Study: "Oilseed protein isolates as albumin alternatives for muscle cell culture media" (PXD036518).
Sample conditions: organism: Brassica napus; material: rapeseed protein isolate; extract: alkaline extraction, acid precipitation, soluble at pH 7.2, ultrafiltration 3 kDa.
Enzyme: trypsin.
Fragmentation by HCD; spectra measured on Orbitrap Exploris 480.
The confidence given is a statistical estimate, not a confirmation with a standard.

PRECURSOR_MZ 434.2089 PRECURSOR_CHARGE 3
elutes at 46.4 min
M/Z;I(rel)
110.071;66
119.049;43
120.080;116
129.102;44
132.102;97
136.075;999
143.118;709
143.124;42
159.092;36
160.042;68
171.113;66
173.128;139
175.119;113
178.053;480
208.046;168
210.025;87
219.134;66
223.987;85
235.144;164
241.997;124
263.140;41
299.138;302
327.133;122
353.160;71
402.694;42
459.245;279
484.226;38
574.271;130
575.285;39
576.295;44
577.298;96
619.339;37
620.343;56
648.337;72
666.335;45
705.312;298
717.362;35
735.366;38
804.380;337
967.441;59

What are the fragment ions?
136.075 -> Imm-Y, 143.118 -> a2, 804.380 -> y6, 299.138 -> int YY-CO, 705.312 -> y5, 459.245 -> y3, 235.144 -> int YV-CO, 574.271 -> y4, 327.133 -> int YY, 120.080 -> Imm-F, 175.119 -> y1, 353.160 -> y5(2+), 110.071 -> Imm-H, 171.113 -> b2, 967.441 -> y7, 402.694 -> y6(2+), 263.140 -> int YV, 484.226 -> y7(2+)

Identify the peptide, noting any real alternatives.
GIYYVMDHFR
Estimated probability: 99%

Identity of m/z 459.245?
What appears at m/z 459.245 is y3, namely the last 3 residues (HFR), charge 1+.

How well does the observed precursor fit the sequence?
Taking 434.2096 as the calculated m/z, the error equals -1.7 ppm.

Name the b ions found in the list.
b2.

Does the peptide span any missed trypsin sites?
It has none.